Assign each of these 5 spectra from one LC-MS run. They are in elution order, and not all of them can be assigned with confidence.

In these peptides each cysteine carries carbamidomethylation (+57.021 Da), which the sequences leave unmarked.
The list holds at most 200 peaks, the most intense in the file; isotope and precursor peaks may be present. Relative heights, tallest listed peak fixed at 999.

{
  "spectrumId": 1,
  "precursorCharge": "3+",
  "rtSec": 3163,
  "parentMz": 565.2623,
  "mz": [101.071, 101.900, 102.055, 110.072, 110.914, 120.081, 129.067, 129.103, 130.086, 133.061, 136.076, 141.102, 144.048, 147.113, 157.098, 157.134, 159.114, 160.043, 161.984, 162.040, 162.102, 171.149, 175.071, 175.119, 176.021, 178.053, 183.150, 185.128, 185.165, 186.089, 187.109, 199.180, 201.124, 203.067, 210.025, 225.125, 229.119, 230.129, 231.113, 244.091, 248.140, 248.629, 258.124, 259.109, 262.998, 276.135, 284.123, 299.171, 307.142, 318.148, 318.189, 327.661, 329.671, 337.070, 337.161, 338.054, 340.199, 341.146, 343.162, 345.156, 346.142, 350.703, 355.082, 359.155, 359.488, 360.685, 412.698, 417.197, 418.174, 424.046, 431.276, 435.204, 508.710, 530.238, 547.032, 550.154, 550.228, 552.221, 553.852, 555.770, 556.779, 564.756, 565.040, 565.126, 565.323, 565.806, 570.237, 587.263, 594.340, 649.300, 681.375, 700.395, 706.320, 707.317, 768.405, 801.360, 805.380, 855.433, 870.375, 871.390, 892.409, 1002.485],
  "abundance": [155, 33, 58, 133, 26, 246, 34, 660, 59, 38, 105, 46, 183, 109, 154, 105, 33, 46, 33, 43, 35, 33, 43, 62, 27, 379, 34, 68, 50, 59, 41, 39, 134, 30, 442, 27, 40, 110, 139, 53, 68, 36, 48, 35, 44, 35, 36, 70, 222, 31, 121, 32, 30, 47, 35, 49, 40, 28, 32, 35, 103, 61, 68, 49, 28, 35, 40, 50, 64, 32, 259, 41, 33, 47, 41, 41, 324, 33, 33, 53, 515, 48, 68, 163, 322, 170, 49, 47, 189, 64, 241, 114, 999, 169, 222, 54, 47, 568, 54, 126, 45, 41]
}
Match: IANACGVDSVGVDQCK as its M+1 isotope
Est. probability: 0.99
Other candidates: none
Mods: only the fixed ones; Backbone bonds with an ion: 12 of 15
Ions assigned:
Q immonium: 101.071
y1-H2O: 129.103
y1-NH3: 130.086
y1: 147.113
a2: 157.134
b2: 185.128
b3: 299.171
y2: 307.142
internal VDQ: 343.162
y6-NH3^2: 345.156
internal GVDS: 359.155
y3-NH3: 418.174
y3: 435.204
b5: 530.238
y4: 550.228
b6-NH3: 570.237
b6: 587.263
y5: 649.300
y6: 706.320
y6+i: 707.317
b8: 801.360
y7: 805.380
b9-H2O: 870.375
y8: 892.409

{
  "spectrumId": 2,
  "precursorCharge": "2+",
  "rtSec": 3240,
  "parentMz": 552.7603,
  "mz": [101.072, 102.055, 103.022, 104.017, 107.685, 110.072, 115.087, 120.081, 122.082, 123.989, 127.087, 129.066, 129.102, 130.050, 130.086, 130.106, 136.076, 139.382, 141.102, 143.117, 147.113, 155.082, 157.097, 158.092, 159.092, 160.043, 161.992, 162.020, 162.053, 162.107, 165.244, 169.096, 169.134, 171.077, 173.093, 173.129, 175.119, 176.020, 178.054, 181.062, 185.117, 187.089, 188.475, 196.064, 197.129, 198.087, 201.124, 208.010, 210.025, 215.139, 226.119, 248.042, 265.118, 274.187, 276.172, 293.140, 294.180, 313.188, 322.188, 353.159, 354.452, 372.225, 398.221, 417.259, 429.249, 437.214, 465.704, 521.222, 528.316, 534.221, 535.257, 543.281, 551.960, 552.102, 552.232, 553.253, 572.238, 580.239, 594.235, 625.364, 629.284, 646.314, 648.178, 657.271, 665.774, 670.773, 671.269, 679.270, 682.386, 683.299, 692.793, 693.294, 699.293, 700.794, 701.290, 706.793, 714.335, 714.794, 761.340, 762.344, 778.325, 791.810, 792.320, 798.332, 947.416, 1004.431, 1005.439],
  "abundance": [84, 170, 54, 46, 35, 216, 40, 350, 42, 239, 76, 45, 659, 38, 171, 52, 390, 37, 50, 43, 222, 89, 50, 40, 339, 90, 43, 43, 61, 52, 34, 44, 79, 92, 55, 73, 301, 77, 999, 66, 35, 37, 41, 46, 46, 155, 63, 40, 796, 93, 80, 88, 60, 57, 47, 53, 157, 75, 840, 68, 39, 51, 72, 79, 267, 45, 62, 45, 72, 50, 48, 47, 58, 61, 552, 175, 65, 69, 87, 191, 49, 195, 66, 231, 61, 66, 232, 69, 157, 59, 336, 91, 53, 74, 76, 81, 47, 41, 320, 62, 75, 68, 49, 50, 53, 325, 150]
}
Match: VGWDNEEVR as its M+1 isotope
Est. probability: 0.99
Other candidates: none
Mods: none; Backbone bonds with an ion: 7 of 8
Ions assigned:
E immonium: 102.055
a2: 129.102
a2+i: 130.106
b2: 157.097
y1-NH3: 158.092
W immonium: 159.092
y1: 175.119
y2: 274.187
y7-NH3^2: 465.704
y5-NH3: 629.284
y5: 646.314
b6: 701.290
y6: 761.340
y6+i: 762.344
y7: 947.416
y8: 1004.431
y8+i: 1005.439

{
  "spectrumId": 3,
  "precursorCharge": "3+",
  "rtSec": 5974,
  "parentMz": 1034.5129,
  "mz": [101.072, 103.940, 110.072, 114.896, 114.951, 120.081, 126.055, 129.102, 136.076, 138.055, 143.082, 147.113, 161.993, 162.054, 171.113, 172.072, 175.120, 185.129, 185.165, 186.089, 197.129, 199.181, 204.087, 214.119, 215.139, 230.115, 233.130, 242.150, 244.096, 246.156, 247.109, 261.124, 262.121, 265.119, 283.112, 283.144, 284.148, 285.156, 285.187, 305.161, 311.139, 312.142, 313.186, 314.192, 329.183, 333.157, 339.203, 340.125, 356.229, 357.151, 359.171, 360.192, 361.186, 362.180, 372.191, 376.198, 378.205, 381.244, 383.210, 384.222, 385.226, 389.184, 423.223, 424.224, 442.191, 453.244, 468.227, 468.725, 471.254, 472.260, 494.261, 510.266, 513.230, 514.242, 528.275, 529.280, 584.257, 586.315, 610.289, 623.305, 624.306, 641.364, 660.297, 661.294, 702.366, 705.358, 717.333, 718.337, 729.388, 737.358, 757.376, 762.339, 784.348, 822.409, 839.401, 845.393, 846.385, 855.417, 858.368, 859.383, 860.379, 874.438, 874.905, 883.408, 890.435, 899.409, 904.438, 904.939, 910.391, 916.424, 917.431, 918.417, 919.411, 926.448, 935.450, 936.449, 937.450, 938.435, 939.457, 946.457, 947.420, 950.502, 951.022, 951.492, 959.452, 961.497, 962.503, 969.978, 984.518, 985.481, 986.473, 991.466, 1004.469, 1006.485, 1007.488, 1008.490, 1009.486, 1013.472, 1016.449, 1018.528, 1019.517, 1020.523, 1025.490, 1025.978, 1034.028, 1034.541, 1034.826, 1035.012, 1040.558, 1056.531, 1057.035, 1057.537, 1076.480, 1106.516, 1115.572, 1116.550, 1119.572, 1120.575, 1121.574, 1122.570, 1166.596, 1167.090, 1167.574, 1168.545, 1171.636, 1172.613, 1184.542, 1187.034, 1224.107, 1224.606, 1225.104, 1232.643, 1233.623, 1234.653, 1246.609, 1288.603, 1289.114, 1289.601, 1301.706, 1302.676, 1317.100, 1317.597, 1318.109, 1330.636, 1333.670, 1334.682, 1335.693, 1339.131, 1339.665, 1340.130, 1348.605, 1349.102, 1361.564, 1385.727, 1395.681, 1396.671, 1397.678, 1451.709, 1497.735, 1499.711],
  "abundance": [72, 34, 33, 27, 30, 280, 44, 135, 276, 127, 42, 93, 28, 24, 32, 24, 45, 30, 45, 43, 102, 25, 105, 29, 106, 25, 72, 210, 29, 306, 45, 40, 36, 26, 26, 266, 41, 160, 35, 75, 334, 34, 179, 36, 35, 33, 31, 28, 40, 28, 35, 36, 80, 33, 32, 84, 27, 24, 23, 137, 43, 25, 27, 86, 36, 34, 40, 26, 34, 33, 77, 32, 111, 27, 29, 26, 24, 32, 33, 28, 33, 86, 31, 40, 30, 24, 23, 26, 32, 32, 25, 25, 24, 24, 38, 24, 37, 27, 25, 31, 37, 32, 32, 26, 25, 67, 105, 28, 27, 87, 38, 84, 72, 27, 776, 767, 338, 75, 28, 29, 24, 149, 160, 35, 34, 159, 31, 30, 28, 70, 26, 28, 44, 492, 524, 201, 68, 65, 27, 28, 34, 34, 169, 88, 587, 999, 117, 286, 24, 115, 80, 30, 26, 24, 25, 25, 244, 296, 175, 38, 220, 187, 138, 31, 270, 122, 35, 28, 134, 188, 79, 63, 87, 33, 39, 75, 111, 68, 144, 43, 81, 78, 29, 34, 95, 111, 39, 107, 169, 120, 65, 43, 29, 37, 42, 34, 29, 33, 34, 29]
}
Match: FYITEN(deam)GYPDKRDDTIPLSTALIDDAR as its M+1 isotope
Est. probability: 0.90
Other candidates: none
Mods: deamidation on N6; Backbone bonds with an ion: 13 of 26
Ions assigned:
F immonium: 120.081
Y immonium: 136.076
y1: 175.120
y2: 246.156
a2: 283.144
a2+i: 284.148
b2: 311.139
b2+i: 312.142
y3: 361.186
y7-H2O^2: 378.205
b3: 424.224
y11^2: 586.315
y6: 702.366
b14^2: 858.368
y17^2: 950.502
y9: 961.497
y9+i: 962.503
y19^2: 1056.531
y19^2+i: 1057.035
y19^2+2i: 1057.537
y21^2: 1166.596
y21^2+i: 1167.090
y11: 1171.636
y22^2: 1224.107
y22^2+i: 1224.606
y22^2+2i: 1225.104
y24-NH3^2: 1330.636
y24^2: 1339.131
y25^2: 1395.681

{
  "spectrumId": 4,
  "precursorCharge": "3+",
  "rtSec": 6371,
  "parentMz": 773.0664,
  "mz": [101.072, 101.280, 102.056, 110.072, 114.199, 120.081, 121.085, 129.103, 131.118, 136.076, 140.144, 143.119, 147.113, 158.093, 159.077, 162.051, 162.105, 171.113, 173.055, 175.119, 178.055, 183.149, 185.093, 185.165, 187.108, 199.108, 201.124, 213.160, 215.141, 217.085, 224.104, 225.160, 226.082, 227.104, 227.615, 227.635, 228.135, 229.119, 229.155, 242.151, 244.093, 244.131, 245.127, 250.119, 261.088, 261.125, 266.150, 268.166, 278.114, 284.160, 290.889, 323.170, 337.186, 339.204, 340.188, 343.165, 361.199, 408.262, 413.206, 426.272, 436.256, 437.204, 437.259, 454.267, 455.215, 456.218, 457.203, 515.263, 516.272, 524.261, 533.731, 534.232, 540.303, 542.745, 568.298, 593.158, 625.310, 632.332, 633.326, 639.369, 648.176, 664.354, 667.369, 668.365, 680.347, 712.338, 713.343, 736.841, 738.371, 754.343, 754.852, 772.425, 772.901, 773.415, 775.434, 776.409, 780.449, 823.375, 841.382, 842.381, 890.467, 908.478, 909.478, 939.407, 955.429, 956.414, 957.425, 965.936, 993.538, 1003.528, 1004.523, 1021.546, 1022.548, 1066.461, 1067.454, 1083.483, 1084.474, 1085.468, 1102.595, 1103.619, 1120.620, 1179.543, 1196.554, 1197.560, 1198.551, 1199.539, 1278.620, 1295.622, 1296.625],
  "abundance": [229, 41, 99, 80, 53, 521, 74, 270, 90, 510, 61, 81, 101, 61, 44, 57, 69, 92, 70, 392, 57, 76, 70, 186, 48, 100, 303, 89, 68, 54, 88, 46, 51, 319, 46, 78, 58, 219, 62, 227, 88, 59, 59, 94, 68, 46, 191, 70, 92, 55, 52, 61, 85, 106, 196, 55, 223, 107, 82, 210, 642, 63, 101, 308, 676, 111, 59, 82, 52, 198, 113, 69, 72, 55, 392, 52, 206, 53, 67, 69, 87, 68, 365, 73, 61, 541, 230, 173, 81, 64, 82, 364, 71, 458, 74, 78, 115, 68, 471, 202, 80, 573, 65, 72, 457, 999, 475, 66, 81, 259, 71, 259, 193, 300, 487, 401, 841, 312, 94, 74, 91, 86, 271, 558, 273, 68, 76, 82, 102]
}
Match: LGPSVPEIDLVLQN(deam)ESTYWR
Est. probability: 0.85
Other candidates: LGPSVPEIDLVLQ(deam)NESTYWR (0.10)
The fragments leave the site open.
Mods: deamidation on N14; Backbone bonds with an ion: 14 of 19
Ions assigned, taking the likeliest candidate:
Q immonium: 101.072
E immonium: 102.056
Y immonium: 136.076
a2: 143.119
y1-NH3: 158.093
b2: 171.113
y1: 175.119
internal PS: 185.093
internal LV-CO: 185.165
internal SV: 187.108
internal PE-CO: 199.108
internal ID-CO: 201.124
internal LV: 213.160
internal PE: 227.104
internal ID: 229.119
internal LQ: 242.151
internal QN(deam): 244.093
internal PSV-H2O: 266.150
b3: 268.166
internal PSV: 284.160
b4-H2O: 337.186
internal PEI: 340.188
y2: 361.199
internal SVPE: 413.206
a5: 426.272
b5-H2O: 436.256
b5-H2O+i: 437.259
b5: 454.267
internal PEID: 455.215
internal PEID+i: 456.218
y3: 524.261
y8-H2O^2: 533.731
y8-H2O^2+i: 534.232
y8^2: 542.745
internal PEIDL: 568.298
y4: 625.310
internal PEIDLV: 667.369
y5: 712.338
y5+i: 713.343
b8-H2O: 775.434
y6-H2O: 823.375
y6: 841.382
y6+i: 842.381
b9-H2O: 890.467
b9: 908.478
b9+i: 909.478
y7: 956.414
y7+i: 957.425
b10: 1021.546
b10+i: 1022.548
y8-H2O: 1066.461
y8-NH3: 1067.454
y8: 1084.474
y8+i: 1085.468
b11: 1120.620
y9-H2O: 1179.543
y9: 1197.560
y10-H2O: 1278.620
y10: 1296.625

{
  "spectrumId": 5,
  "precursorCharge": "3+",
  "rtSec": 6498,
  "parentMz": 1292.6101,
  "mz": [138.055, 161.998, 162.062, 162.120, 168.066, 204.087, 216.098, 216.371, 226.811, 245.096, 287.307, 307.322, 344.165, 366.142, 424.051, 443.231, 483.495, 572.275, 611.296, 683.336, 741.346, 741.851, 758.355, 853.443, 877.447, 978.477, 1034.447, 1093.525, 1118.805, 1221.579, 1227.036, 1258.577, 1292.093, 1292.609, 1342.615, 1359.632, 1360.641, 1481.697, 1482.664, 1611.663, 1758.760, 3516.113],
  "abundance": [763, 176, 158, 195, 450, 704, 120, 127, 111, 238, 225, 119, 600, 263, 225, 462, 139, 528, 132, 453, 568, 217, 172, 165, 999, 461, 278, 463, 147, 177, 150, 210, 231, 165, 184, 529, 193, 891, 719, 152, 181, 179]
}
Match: NTYQPTQGGEIGIPM(ox)VVEWFEPYQDTPQDTFAAK as its M+2 isotope
Est. probability: 0.35
Other candidates: NTYQPTQGGEIGIP(ox)MVVEWFEPYQDTPQDTFAAK as its M+2 isotope (0.10); NTYQP(ox)TQGGEIGIPMVVEWFEPYQDTPQDTFAAK as its M+2 isotope (0.10)
The fragments leave the site open.
Ions assigned, taking the likeliest candidate:
b2: 216.098
internal PM(ox)V: 344.165
internal PM(ox)VV: 443.231
internal PM(ox)VVE: 572.275
y11^2: 611.296
y13^2: 741.346
y13^2+i: 741.851
internal PM(ox)VVEW: 758.355
y8: 877.447
y9: 978.477
y10: 1093.525
y11: 1221.579
b13-NH3: 1342.615
b13: 1359.632
b13+i: 1360.641
y13: 1481.697

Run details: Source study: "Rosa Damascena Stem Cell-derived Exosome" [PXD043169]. Species: Rosa x damascena. Proteomic profiling of exosomes derived from Rosa damascena stem cells. Exosome proteins were separated by SDS-PAGE and the gel was cut into molecular-weight fractions that were digested and analysed by LC-MS/MS. Recorded for this sample: material: stem cell-derived exosome; extract: SDS-PAGE in-gel tryptic digest. Proteins were digested with trypsin. The measurements were made on Q Exactive.